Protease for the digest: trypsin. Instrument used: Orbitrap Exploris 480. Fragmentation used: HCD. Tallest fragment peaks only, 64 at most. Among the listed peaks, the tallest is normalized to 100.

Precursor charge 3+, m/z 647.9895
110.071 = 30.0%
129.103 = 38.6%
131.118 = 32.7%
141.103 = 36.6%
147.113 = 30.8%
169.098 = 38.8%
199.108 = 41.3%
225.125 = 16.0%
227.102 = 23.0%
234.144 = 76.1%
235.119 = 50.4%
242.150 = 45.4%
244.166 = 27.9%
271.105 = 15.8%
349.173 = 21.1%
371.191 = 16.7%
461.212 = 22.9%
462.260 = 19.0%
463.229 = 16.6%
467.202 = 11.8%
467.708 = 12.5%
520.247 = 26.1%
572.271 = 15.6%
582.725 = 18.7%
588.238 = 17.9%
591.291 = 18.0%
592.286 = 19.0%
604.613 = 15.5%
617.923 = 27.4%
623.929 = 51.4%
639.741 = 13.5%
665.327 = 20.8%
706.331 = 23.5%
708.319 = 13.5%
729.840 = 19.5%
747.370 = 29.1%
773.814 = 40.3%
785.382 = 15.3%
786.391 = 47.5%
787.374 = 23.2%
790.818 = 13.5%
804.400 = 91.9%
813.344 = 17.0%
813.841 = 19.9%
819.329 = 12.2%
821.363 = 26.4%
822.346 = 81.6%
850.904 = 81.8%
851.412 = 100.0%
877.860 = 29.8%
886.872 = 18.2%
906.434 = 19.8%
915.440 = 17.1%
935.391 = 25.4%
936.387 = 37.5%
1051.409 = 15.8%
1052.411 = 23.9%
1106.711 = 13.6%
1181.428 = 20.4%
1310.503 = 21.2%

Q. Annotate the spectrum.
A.
147.113: y1
244.166: y2
785.382: y7
572.271: y10²⁺
665.327: y12²⁺
729.840: y13²⁺
786.391: y14²⁺
850.904: y15²⁺
242.150: b2
371.191: b3
129.103: y1-H2O
235.119: y4-H2O²⁺
520.247: y9-NH3²⁺
906.434: y16-NH3²⁺
225.125: b2-NH3
851.412: y15²⁺ iso1

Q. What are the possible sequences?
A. LQELESVSRDPSNENPK (very high)
Likely interfering peptide: APEPHVEEDDDDELDSK [z=3] - b2 169.098, y2 234.144, y3 349.173, y6 706.331, y8 936.387, y9 1051.409